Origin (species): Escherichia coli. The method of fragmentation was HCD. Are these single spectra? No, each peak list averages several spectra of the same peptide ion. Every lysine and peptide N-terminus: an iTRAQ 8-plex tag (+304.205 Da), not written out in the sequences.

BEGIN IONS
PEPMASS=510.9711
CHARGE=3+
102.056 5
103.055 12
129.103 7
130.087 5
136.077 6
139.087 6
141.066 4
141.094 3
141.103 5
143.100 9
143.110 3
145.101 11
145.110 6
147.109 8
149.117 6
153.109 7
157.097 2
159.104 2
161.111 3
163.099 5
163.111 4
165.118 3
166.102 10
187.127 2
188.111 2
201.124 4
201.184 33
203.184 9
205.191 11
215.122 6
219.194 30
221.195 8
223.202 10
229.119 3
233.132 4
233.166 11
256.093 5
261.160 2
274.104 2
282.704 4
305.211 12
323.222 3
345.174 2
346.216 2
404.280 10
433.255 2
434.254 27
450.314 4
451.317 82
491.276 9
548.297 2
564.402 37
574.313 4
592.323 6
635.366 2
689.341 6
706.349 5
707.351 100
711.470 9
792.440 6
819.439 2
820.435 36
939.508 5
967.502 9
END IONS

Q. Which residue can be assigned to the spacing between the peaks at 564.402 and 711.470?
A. Subtraction gives 147.068, which matches the residue mass of phenylalanine (F) (147.068).

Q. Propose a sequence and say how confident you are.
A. EGTDLFLK
P(correct): 0.99

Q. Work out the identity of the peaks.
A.
* 102.056 = immonium E
* 201.124 = internal DL-CO
* 229.119 = internal DL
* 233.166 = internal LF-CO
* 256.093 = internal GTD-H2O
* 261.160 = internal LF
* 274.104 = internal GTD
* 282.704 = y(2)++
* 305.211 = whole tag
* 434.254 = b(1)
* 451.317 = y(1)
* 491.276 = b(2)
* 564.402 = y(2)
* 574.313 = b(3)-H2O
* 592.323 = b(3)
* 689.341 = b(4)-H2O
* 707.351 = b(4)
* 711.470 = y(3)
* 792.440 = a(5)
* 820.435 = b(5)
* 939.508 = a(6)
* 967.502 = b(6)

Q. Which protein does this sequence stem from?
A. Small ribosomal subunit protein uS4 (rpsD, P0A7V8), residues 15 to 22.